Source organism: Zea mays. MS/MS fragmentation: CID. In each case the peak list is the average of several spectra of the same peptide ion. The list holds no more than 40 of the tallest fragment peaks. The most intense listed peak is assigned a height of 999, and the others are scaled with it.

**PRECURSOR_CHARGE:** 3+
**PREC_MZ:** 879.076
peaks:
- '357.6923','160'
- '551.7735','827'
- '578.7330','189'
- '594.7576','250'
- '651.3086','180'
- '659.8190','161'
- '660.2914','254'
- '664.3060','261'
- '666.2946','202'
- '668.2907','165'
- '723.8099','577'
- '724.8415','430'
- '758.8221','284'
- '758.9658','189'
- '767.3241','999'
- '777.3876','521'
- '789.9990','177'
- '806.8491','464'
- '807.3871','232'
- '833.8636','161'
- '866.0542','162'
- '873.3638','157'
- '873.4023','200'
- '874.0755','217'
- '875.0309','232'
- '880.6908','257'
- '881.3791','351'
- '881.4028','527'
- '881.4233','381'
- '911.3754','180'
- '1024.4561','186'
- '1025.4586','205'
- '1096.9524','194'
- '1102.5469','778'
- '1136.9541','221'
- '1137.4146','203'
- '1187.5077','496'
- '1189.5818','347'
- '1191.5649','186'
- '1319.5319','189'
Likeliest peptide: ASVTHEGNN(+0.98)LYMQSPEVLEQMTR
Estimated confidence: 50%
Runners-up: ASVTHEGN(+0.98)NLYMQSPEVLEQMTR [40%]
Fragment ions for the leading candidate: 551.7735 y9^2, 664.3060 y5, 723.8099 b13^2, 724.8415 y12^2, 758.8221 b14-17^2, 767.3241 b14^2, 777.3876 y6, 806.8491 b15-18^2, 873.4023 parent-17^3, 911.3754 b9, 1024.4561 b10, 1025.4586 b10 isotope, 1102.5469 y9, 1187.5077 b11, 1189.5818 y10